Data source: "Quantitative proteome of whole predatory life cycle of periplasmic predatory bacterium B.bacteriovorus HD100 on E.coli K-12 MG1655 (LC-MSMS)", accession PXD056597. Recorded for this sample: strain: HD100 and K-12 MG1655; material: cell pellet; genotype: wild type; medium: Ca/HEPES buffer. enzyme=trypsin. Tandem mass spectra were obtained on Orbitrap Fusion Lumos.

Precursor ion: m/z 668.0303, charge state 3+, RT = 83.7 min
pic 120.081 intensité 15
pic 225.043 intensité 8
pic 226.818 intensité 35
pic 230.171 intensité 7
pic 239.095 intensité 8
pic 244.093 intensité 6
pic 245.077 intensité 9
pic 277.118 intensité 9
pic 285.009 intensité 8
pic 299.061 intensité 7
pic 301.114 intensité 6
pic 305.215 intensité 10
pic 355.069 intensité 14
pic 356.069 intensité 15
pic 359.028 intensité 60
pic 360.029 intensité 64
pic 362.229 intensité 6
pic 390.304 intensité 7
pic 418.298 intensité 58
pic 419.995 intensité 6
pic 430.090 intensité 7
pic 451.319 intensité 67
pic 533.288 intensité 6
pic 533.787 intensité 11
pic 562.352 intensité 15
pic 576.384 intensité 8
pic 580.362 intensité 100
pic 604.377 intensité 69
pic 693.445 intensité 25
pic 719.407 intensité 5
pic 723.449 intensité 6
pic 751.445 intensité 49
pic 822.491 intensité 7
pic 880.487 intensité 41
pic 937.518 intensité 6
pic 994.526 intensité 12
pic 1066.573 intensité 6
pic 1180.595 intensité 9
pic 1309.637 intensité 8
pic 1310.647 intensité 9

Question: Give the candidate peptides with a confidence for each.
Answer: [+304.2071]-LWFENADEIEK[+304.2071]
ID confidence: 0.99

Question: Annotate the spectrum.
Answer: imm(F) 120.081; int EN 244.093; int DE 245.077; int FE 277.118; int NAD 301.114; whole tag 305.215; a1+ 390.304; b1+ 418.298; y1+ 451.319; y2-H2O+ 562.352; a2+ 576.384; y2+ 580.362; b2+ 604.377; y3+ 693.445; a3+ 723.449; b3+ 751.445; y4+ 822.491; b4+ 880.487; y5+ 937.518; b5+ 994.526; b7+ 1180.595; b8+ 1309.637; b8+ isotope 1310.647

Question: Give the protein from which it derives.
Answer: ABC-type lipoprotein transporter, permease protein (lolC2, Q6MIJ1), residues 77 to 87.

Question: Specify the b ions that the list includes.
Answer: b1, b2, b3, b4, b5, b7 and b8.